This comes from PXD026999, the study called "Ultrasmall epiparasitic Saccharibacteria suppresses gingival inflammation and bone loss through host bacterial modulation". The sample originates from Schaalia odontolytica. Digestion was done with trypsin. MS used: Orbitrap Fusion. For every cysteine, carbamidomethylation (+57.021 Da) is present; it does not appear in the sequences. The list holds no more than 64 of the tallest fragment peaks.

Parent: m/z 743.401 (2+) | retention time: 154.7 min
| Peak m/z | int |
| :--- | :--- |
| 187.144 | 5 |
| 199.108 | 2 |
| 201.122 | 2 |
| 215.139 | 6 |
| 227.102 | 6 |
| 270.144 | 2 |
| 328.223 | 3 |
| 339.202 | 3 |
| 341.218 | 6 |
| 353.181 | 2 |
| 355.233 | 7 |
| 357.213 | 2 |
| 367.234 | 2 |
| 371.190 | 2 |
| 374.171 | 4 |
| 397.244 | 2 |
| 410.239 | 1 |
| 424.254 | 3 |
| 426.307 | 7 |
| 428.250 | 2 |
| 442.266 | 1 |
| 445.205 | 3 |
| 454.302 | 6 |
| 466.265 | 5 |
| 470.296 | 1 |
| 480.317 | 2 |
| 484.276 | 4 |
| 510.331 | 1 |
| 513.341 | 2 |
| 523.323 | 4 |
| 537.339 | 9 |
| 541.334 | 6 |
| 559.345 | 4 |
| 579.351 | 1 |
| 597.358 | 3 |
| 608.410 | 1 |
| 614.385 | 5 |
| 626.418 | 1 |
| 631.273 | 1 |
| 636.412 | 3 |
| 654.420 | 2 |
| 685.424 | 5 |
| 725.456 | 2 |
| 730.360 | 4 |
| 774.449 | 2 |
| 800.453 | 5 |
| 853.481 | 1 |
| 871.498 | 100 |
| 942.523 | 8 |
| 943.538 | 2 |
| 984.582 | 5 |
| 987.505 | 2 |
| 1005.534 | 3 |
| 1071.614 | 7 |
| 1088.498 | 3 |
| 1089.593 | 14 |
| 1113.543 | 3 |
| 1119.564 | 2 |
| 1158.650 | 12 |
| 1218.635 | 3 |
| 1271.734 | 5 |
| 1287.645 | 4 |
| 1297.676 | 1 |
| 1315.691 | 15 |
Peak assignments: {"199.108": "PE-CO internal", "201.122": "TV internal", "227.102": "PE internal", "270.144": "PAT internal", "328.223": "y3-NH3", "374.171": "PEF internal", "445.205": "APEF internal", "597.358": "y6-NH3", "614.385": "y6", "631.273": "PEFAAD internal", "685.424": "y7", "800.453": "y8", "853.481": "y9-H2O", "871.498": "y9", "942.523": "y10", "1089.593": "y11", "1218.635": "y12", "1297.676": "y13-H2O", "1315.691": "y13"}
Proposed peptide: VAPEFAADAPATVVK
Probability: 99%
PTMs: none; Chemical formula: C68H108N16O21; Backbone bonds with an ion: 8 of 14; Protein match: Phosphoglycerate kinase (pgk, A0A0V8RR38); Neutral mass: 1484.787 Da; Peptide ends: one end was not made by the enzyme; Residues the ladder does not order: V1-A2, P10-K15